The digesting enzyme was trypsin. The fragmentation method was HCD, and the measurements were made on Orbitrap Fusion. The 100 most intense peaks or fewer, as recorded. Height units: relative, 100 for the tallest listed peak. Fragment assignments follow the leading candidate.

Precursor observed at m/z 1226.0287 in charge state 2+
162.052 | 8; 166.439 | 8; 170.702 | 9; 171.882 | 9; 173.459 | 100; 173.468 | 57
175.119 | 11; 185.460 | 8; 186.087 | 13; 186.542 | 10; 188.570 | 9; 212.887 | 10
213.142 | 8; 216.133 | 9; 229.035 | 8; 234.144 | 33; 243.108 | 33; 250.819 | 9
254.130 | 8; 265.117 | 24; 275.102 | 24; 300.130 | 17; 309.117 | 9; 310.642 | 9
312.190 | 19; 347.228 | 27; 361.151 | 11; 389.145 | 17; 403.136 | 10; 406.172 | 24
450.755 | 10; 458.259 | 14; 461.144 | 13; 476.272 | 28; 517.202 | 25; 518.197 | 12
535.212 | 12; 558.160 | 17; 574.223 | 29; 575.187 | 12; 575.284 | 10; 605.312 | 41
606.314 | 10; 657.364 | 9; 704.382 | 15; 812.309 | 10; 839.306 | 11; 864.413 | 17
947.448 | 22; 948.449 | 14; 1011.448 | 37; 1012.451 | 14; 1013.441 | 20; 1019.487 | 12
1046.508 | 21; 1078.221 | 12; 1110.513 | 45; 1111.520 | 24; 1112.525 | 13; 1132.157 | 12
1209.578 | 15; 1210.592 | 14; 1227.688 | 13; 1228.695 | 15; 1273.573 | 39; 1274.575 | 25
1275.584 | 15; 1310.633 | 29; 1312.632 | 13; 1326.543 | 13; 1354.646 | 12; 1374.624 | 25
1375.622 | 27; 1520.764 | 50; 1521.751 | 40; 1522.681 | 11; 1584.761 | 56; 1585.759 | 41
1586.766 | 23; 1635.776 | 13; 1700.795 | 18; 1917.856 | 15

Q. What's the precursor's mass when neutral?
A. A neutral mass of 2450.043 Da follows from (m/z − 1.00728) × 2.

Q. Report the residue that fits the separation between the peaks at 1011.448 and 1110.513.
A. Gap 99.065: valine (V), residue mass 99.068.

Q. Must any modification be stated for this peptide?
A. Yes, specifically carbamidomethylation on C7, oxidation on M14 and carbamidomethylation on C15.

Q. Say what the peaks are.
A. [(216.133, "y2-H2O"), (234.144, "y2"), (243.108, "internal GGQ"), (265.117, "a2"), (275.102, "b2-H2O"), (300.130, "internal GGQG"), (312.190, "internal PLT"), (347.228, "y3"), (389.145, "b4-H2O"), (403.136, "internal GQGC[Carbamidomethyl]"), (406.172, "internal YGGQ"), (458.259, "y4-H2O"), (461.144, "internal QGC[Carbamidomethyl]D"), (476.272, "y4"), (517.202, "b5-H2O"), (535.212, "b5"), (574.223, "b6-H2O"), (605.312, "y5"), (606.314, "y5 isotope"), (704.382, "y6"), (864.413, "y7"), (947.448, "y8-CH4SO"), (948.449, "y8-CH4SO isotope"), (1011.448, "y8"), (1012.451, "y8 isotope"), (1110.513, "y9"), (1111.520, "y9 isotope"), (1112.525, "y9 2nd isotope"), (1209.578, "y10-CH4SO"), (1273.573, "y10"), (1274.575, "y10 isotope"), (1275.584, "y10 2nd isotope"), (1310.633, "y11-CH4SO"), (1374.624, "y11"), (1375.622, "y11 isotope"), (1520.764, "y13-CH4SO"), (1584.761, "y13"), (1585.759, "y13 isotope"), (1586.766, "y13 2nd isotope")]

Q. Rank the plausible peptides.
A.
* EYGGQGC[Carbamidomethyl]DPLTYVM[Oxidation]C[Carbamidomethyl]VEELSK [99%]

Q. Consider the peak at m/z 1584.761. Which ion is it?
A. mz=1584.761; ion=y13; description=the last 13 residues (PLTYVMCVEELSK), charge 1+

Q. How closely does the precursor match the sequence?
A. Theory gives m/z 1226.0293; the error is then -0.5 ppm.

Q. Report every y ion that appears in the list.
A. y2, y3, y4, y5, y6, y7, y8, y9, y10, y11 and y13.